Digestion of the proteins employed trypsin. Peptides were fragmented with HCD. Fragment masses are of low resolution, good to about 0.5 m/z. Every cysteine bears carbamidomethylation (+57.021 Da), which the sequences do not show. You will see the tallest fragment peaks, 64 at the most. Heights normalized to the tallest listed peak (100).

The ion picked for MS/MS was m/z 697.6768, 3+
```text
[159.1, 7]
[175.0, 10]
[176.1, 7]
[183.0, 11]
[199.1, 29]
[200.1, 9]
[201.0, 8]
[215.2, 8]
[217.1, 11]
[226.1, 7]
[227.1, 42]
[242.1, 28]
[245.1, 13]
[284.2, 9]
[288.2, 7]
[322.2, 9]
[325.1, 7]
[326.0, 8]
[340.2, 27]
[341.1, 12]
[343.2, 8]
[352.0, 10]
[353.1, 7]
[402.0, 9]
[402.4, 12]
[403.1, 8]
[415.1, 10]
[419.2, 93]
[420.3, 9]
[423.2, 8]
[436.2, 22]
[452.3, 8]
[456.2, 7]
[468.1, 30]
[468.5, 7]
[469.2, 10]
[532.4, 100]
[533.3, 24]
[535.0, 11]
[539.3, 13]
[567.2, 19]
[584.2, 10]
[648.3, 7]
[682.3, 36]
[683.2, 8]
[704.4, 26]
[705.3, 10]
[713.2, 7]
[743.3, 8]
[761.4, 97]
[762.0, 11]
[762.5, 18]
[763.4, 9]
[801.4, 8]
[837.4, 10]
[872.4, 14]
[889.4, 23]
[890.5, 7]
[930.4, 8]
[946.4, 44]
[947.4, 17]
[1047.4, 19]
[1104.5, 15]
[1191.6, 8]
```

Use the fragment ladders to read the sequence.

Since the precursor at m/z 697.6768 has charge 3+, its neutral mass is 2090.009 Da.

y ions: C-terminus first, starting mass water plus a proton (19.018):
y1 175.0: +156.0 = R
y2 322.2: +147.2 = F
y3 419.2: +97.0 = P
y4 532.4: +113.2 = L/I
y6 704.4: +172.0 = a gap consistent with A + T, or D + G
y7 761.4: +57.0 = G
y8 889.4: +128.0 = K/Q
y9 946.4: +57.0 = G
y10 1047.4: +101.0 = T
y11 1104.5: +57.1 = G
From the last y ion up to MH+: 986.5 = an unassigned stretch

Reading the b ions from the N-terminus, with a proton (1.007) as the start:
b2 227.1: +226.1 = a gap consistent with E + P, or L/I + L/I
b3 340.2: +113.1 = L/I
b4 468.1: +127.9 = K/Q
b5 567.2: +99.1 = V
b6 682.3: +115.1 = D

From b 682.3, y 1104.5 and the neutral mass: 305.2 = an unassigned stretch

Together the steps give <gap 226.1>L(K/Q)VD<gap 305.2>GTG(K/Q)G<gap 172.0>LPFR, with each open stretch written as its mass. Any L could be I.

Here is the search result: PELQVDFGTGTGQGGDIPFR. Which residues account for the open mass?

PE accounts for the 226.1 gap (calc. 226.095).
FGT accounts for the 305.2 gap (calc. 305.138).
GD accounts for the 172.0 gap (calc. 172.048).
The whole peptide comes to 2090.007 Da, against 2090.009 measured.

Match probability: 99%
Marked peaks:
175.0  y1
199.1  a2
227.1  b2
284.2  b5++
322.2  y2
340.2  b3
419.2  y3
420.3  y3 isotope
468.1  b4
532.4  y4
533.3  y4 isotope
539.3  a5
567.2  b5
682.3  b6
683.2  b6 isotope
704.4  y6
743.3  y7-H2O
761.4  y7
801.4  a7
872.4  y8-NH3
889.4  y8
890.5  y8 isotope
946.4  y9
947.4  y9 isotope
1047.4  y10
1104.5  y11